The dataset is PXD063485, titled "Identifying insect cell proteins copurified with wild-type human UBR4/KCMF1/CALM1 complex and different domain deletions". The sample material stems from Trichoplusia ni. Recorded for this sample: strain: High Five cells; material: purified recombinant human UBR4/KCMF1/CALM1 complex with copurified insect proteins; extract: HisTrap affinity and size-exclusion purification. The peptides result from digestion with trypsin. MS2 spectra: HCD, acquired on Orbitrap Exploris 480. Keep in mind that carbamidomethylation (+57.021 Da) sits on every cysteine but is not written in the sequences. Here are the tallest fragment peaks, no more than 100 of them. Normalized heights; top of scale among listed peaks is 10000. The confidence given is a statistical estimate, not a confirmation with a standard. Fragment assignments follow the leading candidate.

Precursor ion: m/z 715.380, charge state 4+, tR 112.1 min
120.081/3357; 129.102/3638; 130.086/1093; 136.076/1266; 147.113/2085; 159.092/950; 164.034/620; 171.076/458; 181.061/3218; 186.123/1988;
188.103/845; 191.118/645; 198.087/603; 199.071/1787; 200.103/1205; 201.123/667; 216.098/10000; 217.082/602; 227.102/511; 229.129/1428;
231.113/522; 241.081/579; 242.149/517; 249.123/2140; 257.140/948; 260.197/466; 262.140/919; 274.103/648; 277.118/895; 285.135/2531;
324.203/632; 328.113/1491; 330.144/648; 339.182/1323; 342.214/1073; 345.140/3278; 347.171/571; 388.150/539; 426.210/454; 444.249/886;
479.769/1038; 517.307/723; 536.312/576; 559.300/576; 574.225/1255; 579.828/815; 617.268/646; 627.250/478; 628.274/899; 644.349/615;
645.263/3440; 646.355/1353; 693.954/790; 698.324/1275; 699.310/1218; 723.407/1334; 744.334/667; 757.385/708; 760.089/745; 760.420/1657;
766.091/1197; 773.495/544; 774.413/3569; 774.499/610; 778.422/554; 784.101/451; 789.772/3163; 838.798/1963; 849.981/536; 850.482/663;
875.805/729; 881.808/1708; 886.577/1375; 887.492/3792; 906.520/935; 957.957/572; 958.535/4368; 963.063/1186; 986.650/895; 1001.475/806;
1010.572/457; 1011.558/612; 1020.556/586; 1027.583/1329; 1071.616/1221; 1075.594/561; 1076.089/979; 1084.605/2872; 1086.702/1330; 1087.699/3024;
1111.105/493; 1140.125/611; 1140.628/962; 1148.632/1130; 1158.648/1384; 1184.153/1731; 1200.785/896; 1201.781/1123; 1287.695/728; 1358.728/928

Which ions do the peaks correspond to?
147.113 [y1], 262.140 [y2], 517.307 [y4], 646.355 [y5], 774.413 [y6], 887.492 [y7], 444.249 [y7 2+], 958.535 [y8], 479.769 [y8 2+], 1071.616 [y9], 536.312 [y9 2+], 1158.648 [y10], 579.828 [y10 2+], 1287.695 [y11], 644.349 [y11 2+], 1358.728 [y12], 849.981 [y15 2+], 906.520 [y16 2+], 963.063 [y17 2+], 1027.583 [y18 2+], 1084.605 [y19 2+], 723.407 [y19 3+], 1148.632 [y20 2+], 766.091 [y20 3+], 1184.153 [y21 2+], 789.772 [y21 3+], 838.798 [y22 3+], 881.808 [y23 3+], 216.098 [b2], 345.140 [b3], 129.102 [y1-H2O], 130.086 [y1-NH3], 757.385 [y6-NH3], 1140.628 [y10-H2O], 1075.594 [y19-H2O 2+], 1076.089 [y19-NH3 2+], 1140.125 [y20-NH3 2+], 198.087 [b2-H2O], 199.071 [b2-NH3], 328.113 [b3-NH3], 188.103 [a2], 200.103 [internal AQ], 201.123 [internal SL], 217.082 [internal ES], 242.149 [internal LQ], 249.123 [internal EF-CO], 277.118 [internal EF], 347.171 [internal FAQ], 120.081 [imm F], 850.482 [y15 2+ isotope]

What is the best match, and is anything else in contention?
1) SQEFAQNEIIRLAAESLALQERVDK (0.99)